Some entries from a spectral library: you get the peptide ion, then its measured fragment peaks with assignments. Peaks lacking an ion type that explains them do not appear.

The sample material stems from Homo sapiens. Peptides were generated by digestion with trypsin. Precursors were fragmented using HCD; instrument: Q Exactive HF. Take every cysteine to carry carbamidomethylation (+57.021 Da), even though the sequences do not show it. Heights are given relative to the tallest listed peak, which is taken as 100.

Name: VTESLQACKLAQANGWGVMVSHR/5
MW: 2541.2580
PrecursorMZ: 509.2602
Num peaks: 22
101.071 39 immonium Q
104.053 39 immonium M
110.072 28 immonium H
159.092 34 immonium W
175.119 44 y_1
201.124 27 b_2
313.187 15 int LQA
315.165 19 y_5(2+)
393.211 15 y_7(2+)
399.210 68 y_3
498.281 57 y_4
607.297 40 y_11(2+)
629.319 100 y_5
662.320 39 y_12-H2O(2+)
662.815 65 y_12-NH3(2+)
671.325 32 y_12(2+)
706.846 27 y_13(2+)
707.346 31 y_13(2+) 13C
728.388 18 y_6
785.407 92 y_7
971.483 14 y_8
1028.510 20 y_9
Match confidence: very high, 99%

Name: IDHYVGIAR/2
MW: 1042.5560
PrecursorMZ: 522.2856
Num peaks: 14
110.072 17 immonium H
112.087 2 immonium R-NH3
136.076 100 immonium Y
158.092 3 y_1-NH3
175.119 17 y_1
366.176 7 b_3
408.230 10 y_7(2+)
416.156 2 int DHY
416.260 8 y_4
465.741 4 y_8(2+)
513.276 2 precursor-H2O(2+)
515.330 14 y_5
678.397 18 y_6
815.453 2 y_7
Match confidence: very high, 99%